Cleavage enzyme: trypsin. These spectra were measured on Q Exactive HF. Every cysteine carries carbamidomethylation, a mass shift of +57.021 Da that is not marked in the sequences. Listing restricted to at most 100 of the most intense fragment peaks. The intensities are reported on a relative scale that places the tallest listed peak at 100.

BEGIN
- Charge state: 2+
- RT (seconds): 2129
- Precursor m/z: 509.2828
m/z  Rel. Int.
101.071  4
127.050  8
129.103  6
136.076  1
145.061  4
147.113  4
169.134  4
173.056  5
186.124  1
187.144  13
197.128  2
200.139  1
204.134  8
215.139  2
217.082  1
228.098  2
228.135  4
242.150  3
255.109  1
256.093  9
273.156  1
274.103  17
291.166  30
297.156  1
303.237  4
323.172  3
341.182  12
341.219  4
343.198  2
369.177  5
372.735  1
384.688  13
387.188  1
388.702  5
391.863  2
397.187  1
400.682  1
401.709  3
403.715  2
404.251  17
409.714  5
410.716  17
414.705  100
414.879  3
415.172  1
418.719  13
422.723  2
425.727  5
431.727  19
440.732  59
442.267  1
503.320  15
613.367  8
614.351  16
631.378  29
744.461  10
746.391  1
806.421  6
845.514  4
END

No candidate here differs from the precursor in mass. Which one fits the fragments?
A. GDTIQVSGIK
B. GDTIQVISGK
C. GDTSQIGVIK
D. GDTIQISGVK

The answer is B. Series b and y, matched ions: 10 for A, 12 for B, 6 for C and 9 for D.

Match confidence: confident
Annotation:
* 147.113 = y1
* 204.134 = y2
* 291.166 = y3
* 404.251 = y4
* 503.320 = y5
* 631.378 = y6
* 744.461 = y7
* 372.735 = y7++
* 845.514 = y8
* 173.056 = b2
* 274.103 = b3
* 387.188 = b4
* 129.103 = y1-H2O
* 186.124 = y2-H2O
* 273.156 = y3-H2O
* 613.367 = y6-H2O
* 614.351 = y6-NH3
* 256.093 = b3-H2O
* 369.177 = b4-H2O
* 145.061 = a2
* 341.219 = int IQV
* 343.198 = int TIQ
* 442.267 = int TIQV
* 101.071 = Imm-Q